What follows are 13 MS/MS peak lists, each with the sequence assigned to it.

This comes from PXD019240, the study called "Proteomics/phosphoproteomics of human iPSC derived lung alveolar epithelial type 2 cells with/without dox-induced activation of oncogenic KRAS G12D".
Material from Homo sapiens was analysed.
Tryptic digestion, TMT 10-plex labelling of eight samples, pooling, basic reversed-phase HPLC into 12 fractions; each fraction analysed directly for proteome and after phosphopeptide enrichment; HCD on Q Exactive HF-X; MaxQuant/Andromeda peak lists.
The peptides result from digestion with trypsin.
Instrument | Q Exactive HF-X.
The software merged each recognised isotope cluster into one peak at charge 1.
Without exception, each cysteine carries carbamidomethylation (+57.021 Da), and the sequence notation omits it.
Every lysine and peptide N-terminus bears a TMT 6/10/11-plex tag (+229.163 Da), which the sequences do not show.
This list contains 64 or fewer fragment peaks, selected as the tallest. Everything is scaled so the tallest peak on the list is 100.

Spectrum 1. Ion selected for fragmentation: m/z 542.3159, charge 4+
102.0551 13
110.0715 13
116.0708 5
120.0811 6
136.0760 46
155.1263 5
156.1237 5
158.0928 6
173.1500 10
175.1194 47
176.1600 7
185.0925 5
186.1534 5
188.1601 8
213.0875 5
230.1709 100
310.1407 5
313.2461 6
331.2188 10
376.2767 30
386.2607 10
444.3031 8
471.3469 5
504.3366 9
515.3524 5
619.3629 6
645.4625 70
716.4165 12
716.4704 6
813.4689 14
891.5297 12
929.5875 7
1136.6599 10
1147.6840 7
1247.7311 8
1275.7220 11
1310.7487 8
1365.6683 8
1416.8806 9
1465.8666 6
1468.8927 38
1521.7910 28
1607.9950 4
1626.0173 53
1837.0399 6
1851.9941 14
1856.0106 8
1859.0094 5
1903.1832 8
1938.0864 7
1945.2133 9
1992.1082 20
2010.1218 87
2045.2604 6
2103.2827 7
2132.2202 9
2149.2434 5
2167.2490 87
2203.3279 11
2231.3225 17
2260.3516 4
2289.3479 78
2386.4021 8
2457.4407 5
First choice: TLEESKEMDIKR 90%
Theoretical neutral mass: 2165.2334 Da
Precursor error: +0.5 ppm
Bond coverage: 5 of 11
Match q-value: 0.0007
Protein: E3 ubiquitin-protein ligase HUWE1 (HUWE1, Q7Z6Z7)
Fragment ions:
102.0551 → immonium E
158.0928 → y1-NH3
175.1194 → y1
230.1709 → intact tag
331.2188 → b1
444.3031 → b2
515.3524 → y2-NH3
645.4625 → y3
891.5297 → y5
1247.7311 → a7
1275.7220 → b7
1521.7910 → b9

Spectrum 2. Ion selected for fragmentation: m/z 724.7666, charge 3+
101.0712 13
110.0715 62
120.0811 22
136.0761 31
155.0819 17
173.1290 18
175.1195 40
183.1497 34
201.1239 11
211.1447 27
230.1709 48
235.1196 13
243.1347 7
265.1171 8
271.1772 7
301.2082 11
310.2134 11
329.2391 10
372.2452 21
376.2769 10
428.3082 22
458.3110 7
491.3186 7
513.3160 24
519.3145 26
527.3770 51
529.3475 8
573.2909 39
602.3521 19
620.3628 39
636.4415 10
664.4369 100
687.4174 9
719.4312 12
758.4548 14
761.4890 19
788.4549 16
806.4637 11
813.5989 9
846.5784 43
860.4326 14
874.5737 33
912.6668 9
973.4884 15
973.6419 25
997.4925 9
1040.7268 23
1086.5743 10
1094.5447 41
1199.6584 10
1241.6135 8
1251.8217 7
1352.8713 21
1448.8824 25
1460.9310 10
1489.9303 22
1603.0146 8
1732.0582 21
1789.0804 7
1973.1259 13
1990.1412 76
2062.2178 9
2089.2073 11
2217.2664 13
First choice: VVVHPLVLLSVVDHFNR 99%
Theoretical neutral mass: 2171.2782 Da
Precursor error: -0.1 ppm
Bond coverage: 11 of 16
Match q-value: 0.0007
Protein: 26S proteasome non-ATPase regulatory subunit 7 (PSMD7, P51665)
Fragment ions:
110.0715 → immonium H
120.0811 → immonium F
175.1195 → y1
230.1709 → intact tag
310.2134 → internal PLV
329.2391 → b1
372.2452 → b5-H2O^2
428.3082 → b2
527.3770 → b3
573.2909 → y4
636.4415 → a4
664.4369 → b4
761.4890 → b5
846.5784 → a6
874.5737 → b6
973.4884 → y8
973.6419 → b7
1086.5743 → y9
1199.6584 → y10

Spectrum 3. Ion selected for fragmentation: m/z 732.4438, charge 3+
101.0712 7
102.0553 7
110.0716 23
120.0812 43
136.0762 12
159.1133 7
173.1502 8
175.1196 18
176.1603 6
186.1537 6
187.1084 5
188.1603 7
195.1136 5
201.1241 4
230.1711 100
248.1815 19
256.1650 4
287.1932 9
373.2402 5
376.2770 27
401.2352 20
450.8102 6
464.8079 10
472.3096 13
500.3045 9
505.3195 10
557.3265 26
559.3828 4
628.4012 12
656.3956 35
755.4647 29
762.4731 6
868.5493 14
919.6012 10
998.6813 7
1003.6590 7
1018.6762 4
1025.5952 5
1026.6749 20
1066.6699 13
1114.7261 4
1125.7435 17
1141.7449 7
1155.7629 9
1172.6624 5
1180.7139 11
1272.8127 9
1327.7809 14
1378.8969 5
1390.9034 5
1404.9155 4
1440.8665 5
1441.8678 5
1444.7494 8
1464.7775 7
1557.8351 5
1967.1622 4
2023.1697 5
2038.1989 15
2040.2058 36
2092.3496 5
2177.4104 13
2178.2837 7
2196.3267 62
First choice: GNVGVVLFNFGKEK 99%
Theoretical neutral mass: 2194.3083 Da
Precursor error: +0.6 ppm
Bond coverage: 12 of 13
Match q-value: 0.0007
Protein: Deoxyuridine 5'-triphosphate nucleotidohydrolase, mitochondrial (DUT, P33316)
Fragment ions:
102.0553 → immonium E
120.0812 → immonium F
230.1711 → intact tag
256.1650 → internal VGV
287.1932 → b1
373.2402 → a2
376.2770 → y1
401.2352 → b2
472.3096 → a3
500.3045 → b3
505.3195 → y2
557.3265 → b4
628.4012 → a5
656.3956 → b5
755.4647 → b6
868.5493 → b7
919.6012 → y4
1066.6699 → y5
1180.7139 → y6
1327.7809 → y7
1440.8665 → y8
1441.8678 → y8 isotope

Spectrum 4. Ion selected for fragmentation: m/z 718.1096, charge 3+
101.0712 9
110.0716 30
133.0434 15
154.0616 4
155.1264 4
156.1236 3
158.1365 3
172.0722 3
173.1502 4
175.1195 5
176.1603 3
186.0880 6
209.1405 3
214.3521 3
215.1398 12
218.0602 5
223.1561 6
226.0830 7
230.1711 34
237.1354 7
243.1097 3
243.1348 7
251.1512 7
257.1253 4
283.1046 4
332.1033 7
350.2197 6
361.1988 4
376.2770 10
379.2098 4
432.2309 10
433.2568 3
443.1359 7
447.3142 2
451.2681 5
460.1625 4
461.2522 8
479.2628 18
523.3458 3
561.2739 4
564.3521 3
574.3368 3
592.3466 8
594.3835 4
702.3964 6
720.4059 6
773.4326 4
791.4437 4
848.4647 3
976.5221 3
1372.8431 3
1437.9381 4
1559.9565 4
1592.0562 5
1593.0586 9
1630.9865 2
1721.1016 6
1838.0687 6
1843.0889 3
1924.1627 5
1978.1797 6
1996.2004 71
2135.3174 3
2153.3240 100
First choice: SDEPKKSVAFK 90%
Theoretical neutral mass: 2151.3075 Da
Precursor error: -0.2 ppm
Bond coverage: 6 of 10
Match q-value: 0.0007
Protein: Histone H1.0 (H1-0, P07305)
Fragment ions:
230.1711 → intact tag
376.2770 → y1
432.2309 → b2
523.3458 → y2
561.2739 → b3
594.3835 → y3
1372.8431 → b6
1592.0562 → y8
1721.1016 → y9

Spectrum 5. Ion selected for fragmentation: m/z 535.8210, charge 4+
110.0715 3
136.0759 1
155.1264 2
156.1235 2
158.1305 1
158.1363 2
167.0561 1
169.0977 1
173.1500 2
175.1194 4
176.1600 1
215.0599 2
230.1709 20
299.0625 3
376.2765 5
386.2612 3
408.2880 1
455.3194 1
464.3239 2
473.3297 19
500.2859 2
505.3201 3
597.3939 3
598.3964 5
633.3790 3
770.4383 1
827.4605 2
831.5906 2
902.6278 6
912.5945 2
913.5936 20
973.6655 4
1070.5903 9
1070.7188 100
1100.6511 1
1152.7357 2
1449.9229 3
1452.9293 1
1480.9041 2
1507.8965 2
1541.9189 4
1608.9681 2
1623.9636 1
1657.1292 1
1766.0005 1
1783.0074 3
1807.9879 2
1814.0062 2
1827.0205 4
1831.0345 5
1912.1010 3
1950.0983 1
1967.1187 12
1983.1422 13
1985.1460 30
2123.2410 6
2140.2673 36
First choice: MRPQTLKGHQEK 90%
Theoretical neutral mass: 2139.2555 Da
Precursor error: -0.3 ppm
Bond coverage: 6 of 11
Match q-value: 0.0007
Protein: Epidermal growth factor receptor kinase substrate 8-like protein 2 (EPS8L2, Q9H6S3)
Fragment ions:
110.0715 → immonium H
230.1709 → intact tag
376.2765 → y1
500.2859 → b2-NH3
505.3201 → y2
633.3790 → y3
770.4383 → y4
827.4605 → y5
1507.8965 → b9
1623.9636 → y10
2140.2673 → precursor

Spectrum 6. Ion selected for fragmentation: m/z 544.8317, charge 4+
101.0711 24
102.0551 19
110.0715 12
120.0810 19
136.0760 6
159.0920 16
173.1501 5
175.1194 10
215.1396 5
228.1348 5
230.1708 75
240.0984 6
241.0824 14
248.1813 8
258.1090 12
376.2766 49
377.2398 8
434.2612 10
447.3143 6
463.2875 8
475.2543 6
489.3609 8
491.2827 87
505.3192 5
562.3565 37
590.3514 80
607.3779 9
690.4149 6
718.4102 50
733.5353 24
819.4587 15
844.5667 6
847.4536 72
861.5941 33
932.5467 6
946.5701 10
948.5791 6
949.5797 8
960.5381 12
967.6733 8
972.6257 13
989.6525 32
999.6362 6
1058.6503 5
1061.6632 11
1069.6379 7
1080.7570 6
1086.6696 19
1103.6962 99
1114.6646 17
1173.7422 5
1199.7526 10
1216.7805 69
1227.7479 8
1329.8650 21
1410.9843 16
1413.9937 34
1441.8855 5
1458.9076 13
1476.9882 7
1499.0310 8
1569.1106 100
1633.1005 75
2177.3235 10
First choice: FGGVQELLNQQKK 99%
Theoretical neutral mass: 2175.2984 Da
Precursor error: -0.3 ppm
Bond coverage: 12 of 12
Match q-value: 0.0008
Protein: ADP-ribose glycohydrolase OARD1 (OARD1, Q9Y530)
Fragment ions:
101.0711 → immonium Q
102.0551 → immonium E
120.0810 → immonium F
228.1348 → internal VQ
230.1708 → intact tag
240.0984 → internal QE-H2O
258.1090 → internal QE
376.2766 → y1
377.2398 → b1
434.2612 → b2
463.2875 → a3
491.2827 → b3
562.3565 → a4
590.3514 → b4
690.4149 → a5
718.4102 → b5
733.5353 → y2
819.4587 → a6
844.5667 → y3-NH3
847.4536 → b6
861.5941 → y3
932.5467 → a7
960.5381 → b7
972.6257 → y4-NH3
989.6525 → y4
1086.6696 → y5-NH3
1103.6962 → y5
1199.7526 → y6-NH3
1216.7805 → y6
1329.8650 → y7
1441.8855 → y8-NH3
1458.9076 → y8

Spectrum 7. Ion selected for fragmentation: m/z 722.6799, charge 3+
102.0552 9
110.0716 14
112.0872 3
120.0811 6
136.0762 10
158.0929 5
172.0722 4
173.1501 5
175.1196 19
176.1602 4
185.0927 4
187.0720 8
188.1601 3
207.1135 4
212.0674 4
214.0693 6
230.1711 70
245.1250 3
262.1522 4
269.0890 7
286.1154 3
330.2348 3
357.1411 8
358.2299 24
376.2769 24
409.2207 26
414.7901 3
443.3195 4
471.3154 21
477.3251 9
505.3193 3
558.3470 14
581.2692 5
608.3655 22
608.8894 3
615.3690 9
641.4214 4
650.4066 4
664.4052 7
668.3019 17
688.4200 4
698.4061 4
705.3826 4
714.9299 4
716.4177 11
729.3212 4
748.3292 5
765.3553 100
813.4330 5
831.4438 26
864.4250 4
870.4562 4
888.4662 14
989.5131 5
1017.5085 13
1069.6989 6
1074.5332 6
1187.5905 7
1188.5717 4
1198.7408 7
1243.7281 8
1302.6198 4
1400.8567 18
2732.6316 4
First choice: QISGTDGEGNNVPSGDFSR 99%
Theoretical neutral mass: 2165.0188 Da
Precursor error: -0.4 ppm
Bond coverage: 17 of 18
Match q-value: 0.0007
Protein: Laminin subunit alpha-3 (LAMA3, Q16787)
Fragment ions:
102.0552 → immonium E
112.0872 → immonium R-NH3
120.0811 → immonium F
158.0929 → y1-NH3
172.0722 → internal GN
175.1196 → y1
185.0927 → internal PS
187.0720 → internal GE
230.1711 → intact tag
245.1250 → y2-NH3
262.1522 → y2
286.1154 → internal GNN
330.2348 → a1
357.1411 → internal PSGD
358.2299 → b1
409.2207 → y3
443.3195 → a2
471.3154 → b2
558.3470 → b3
581.2692 → y5
615.3690 → b4
668.3019 → y6
688.4200 → a5
698.4061 → b5-H2O
716.4177 → b5
748.3292 → y7-NH3
765.3553 → y7
813.4330 → b6-H2O
831.4438 → b6
864.4250 → y8
870.4562 → b7-H2O
888.4662 → b7
989.5131 → a8
1017.5085 → b8
1074.5332 → b9
1188.5717 → b10
1302.6198 → b11

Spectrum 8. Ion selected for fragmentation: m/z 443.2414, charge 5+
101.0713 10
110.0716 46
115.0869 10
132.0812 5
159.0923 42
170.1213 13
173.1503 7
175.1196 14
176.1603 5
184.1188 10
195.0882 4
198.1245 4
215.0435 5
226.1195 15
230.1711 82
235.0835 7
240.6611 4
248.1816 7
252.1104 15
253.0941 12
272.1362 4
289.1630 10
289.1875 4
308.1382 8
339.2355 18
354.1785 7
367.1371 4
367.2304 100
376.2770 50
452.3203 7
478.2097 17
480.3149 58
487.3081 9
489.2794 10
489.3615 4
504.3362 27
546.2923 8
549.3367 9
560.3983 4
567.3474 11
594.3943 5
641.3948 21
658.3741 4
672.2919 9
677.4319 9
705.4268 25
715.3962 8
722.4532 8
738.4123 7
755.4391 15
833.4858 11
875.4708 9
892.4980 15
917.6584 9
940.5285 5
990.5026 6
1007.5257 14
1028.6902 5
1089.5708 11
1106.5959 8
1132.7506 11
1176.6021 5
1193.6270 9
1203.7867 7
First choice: HLPQQWSVDHNHQK 99%
Theoretical neutral mass: 2211.1703 Da
Precursor error: +0.1 ppm
Bond coverage: 13 of 13
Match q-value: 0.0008
Protein: Exonuclease 3'-5' domain-containing protein 2 (EXD2, Q9NVH0)
Fragment ions:
101.0713 → immonium Q
110.0716 → immonium H
159.0923 → immonium W
184.1188 → b1^2
198.1245 → internal PQ-CO
226.1195 → internal PQ
230.1711 → intact tag
240.6611 → b2^2
252.1104 → internal HN
253.0941 → internal DH
289.1875 → b3^2
339.2355 → a1
354.1785 → internal PQQ
367.1371 → internal DHN
367.2304 → b1
376.2770 → y1
452.3203 → a2
480.3149 → b2
487.3081 → y2-NH3
504.3362 → y2
641.3948 → y3
677.4319 → a4
705.4268 → b4
738.4123 → y4-NH3
755.4391 → y4
833.4858 → b5
875.4708 → y5-NH3
892.4980 → y5
990.5026 → y6-NH3
1007.5257 → y6
1089.5708 → b7-NH3
1106.5959 → b7
1176.6021 → y8-NH3
1193.6270 → y8

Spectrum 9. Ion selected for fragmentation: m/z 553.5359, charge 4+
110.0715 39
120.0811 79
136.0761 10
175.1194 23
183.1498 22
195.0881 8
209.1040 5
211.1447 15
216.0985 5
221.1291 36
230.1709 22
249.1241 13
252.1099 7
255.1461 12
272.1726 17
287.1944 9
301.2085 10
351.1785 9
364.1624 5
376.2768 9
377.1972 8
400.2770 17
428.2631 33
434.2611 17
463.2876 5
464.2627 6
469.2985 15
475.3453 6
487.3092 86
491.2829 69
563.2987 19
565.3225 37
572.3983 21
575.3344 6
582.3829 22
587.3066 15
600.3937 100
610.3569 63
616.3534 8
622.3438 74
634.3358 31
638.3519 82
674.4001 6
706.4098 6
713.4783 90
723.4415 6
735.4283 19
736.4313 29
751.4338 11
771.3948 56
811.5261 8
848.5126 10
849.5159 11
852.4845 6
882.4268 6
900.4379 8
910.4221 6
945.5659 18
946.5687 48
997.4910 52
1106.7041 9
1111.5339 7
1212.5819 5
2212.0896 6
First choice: GFGFITFTNPEHASVAMR 99%
Theoretical neutral mass: 2210.1145 Da
Precursor error: -0.0 ppm
Bond coverage: 15 of 17
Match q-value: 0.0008
Protein: RNA-binding protein 3 (RBM3, P98179)
Fragment ions:
110.0715 → immonium H
120.0811 → immonium F
175.1194 → y1
230.1709 → intact tag
287.1944 → b1
364.1624 → internal PEH
377.1972 → y3
434.2611 → b2
463.2876 → a3
491.2829 → b3
563.2987 → y5
610.3569 → a4
634.3358 → y6
638.3519 → b4
723.4415 → a5
751.4338 → b5
771.3948 → y7
852.4845 → b6
882.4268 → y8-H2O
900.4379 → y8
997.4910 → y9
1111.5339 → y10
1212.5819 → y11

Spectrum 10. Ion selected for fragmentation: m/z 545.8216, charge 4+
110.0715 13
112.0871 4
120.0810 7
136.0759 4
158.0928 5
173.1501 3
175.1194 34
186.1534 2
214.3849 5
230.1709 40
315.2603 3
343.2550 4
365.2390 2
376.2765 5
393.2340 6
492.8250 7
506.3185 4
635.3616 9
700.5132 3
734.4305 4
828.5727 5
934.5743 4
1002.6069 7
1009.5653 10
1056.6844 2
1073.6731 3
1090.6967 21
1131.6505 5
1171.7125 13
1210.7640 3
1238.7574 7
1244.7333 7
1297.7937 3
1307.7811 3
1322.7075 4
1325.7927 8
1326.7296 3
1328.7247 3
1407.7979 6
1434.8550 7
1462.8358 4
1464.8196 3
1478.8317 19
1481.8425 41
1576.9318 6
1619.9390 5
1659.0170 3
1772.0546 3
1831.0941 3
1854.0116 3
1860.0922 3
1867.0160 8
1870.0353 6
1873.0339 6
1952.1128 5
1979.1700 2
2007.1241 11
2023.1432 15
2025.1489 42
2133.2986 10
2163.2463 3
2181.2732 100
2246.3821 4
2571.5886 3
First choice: LKQVEDEKNSFR 90%
Theoretical neutral mass: 2179.2570 Da
Precursor error: +0.2 ppm
Bond coverage: 7 of 11
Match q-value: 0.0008
Protein: Myosin-9 (MYH9, P35579)
Fragment ions:
112.0871 → immonium R-NH3
120.0810 → immonium F
158.0928 → y1-NH3
175.1194 → y1
230.1709 → intact tag
315.2603 → a1
343.2550 → b1
700.5132 → b2
828.5727 → b3
1009.5653 → y6
1056.6844 → b5
1171.7125 → b6
1772.0546 → b9

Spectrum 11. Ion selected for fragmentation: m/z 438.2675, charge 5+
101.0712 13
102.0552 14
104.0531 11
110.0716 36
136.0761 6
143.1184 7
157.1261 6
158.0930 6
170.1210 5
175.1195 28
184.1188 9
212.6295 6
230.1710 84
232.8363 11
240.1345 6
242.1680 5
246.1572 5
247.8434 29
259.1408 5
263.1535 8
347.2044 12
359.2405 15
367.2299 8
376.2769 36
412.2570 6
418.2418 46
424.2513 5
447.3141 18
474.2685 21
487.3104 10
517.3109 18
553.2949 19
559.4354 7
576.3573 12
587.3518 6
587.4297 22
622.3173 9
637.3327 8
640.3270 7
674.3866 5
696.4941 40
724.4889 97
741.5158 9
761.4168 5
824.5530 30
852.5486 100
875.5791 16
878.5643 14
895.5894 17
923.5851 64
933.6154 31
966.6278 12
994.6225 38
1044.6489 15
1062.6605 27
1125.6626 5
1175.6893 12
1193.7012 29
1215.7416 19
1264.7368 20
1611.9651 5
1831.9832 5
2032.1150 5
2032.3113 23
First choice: KHQAAMEKEAK 99%
Theoretical neutral mass: 2186.3017 Da
Precursor error: -0.3 ppm
Bond coverage: 10 of 10
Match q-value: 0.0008
Protein: Serine/threonine-protein kinase TAO1 (TAOK1, Q7L7X3)
Fragment ions:
101.0712 → immonium Q
102.0552 → immonium E
104.0531 → immonium M
110.0716 → immonium H
230.1710 → intact tag
242.1680 → b2^3
376.2769 → y1
447.3141 → y2
487.3104 → internal EK
559.4354 → a1
576.3573 → y3
587.4297 → b1
696.4941 → a2
724.4889 → b2
824.5530 → a3
852.5486 → b3
895.5894 → a4
923.5851 → b4
933.6154 → y4
966.6278 → a5
994.6225 → b5
1044.6489 → y5-H2O
1062.6605 → y5
1125.6626 → b6
1175.6893 → y6-H2O
1193.7012 → y6
1264.7368 → y7
1611.9651 → b8

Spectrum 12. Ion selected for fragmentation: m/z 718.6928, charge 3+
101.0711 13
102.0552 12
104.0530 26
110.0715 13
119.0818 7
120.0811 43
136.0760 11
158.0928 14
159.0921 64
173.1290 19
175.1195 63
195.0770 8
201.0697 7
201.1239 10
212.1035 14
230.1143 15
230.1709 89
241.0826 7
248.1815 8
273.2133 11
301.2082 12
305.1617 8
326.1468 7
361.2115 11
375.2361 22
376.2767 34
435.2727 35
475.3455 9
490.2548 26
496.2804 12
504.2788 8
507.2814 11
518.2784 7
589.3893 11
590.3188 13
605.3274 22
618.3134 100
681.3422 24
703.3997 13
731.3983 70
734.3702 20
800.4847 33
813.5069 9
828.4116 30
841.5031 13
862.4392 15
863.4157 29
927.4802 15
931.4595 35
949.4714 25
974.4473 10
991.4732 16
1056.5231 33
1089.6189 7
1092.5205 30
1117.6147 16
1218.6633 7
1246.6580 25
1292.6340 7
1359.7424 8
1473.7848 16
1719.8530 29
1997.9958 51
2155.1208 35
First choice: MEQLMSITQEETESLR 99%
Theoretical neutral mass: 2153.0547 Da
Precursor error: +0.9 ppm
Bond coverage: 14 of 15
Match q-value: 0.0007
Protein: E3 ubiquitin-protein ligase LRSAM1 (LRSAM1, Q6UWE0)
Fragment ions:
101.0711 → immonium Q
102.0552 → immonium E
104.0530 → immonium M
158.0928 → y1-NH3
175.1195 → y1
230.1709 → intact tag
361.2115 → b1
375.2361 → y3
490.2548 → b2
504.2788 → y4
590.3188 → a3
605.3274 → y5
618.3134 → b3
703.3997 → a4
731.3983 → b4
734.3702 → y6
862.4392 → b5
863.4157 → y7
931.4595 → b6-H2O
949.4714 → b6
974.4473 → y8-NH3
991.4732 → y8
1092.5205 → y9
1292.6340 → y11

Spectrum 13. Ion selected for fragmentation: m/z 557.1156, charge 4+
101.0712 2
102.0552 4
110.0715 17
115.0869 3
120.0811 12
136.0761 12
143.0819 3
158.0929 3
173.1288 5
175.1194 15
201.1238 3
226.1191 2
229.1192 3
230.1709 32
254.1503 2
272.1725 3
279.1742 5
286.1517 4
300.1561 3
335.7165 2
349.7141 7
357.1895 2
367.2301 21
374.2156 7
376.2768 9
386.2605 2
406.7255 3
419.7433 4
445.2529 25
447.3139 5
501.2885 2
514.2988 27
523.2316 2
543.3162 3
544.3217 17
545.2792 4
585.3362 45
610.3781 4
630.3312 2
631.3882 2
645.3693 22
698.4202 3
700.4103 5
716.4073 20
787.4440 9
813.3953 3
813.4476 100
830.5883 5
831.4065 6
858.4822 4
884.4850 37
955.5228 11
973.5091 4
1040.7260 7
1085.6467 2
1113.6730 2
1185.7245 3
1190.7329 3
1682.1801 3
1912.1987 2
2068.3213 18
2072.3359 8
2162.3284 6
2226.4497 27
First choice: EADGILKPLPKK 85%
Theoretical neutral mass: 2224.4330 Da
Precursor error: +0.1 ppm
Bond coverage: 4 of 11
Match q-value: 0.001
Protein: Alanine--tRNA ligase, cytoplasmic (AARS1, P49588)
Fragment ions:
102.0552 → immonium E
230.1709 → intact tag
376.2768 → y1
545.2792 → b3
830.5883 → y3
1040.7260 → y5
1185.7245 → b7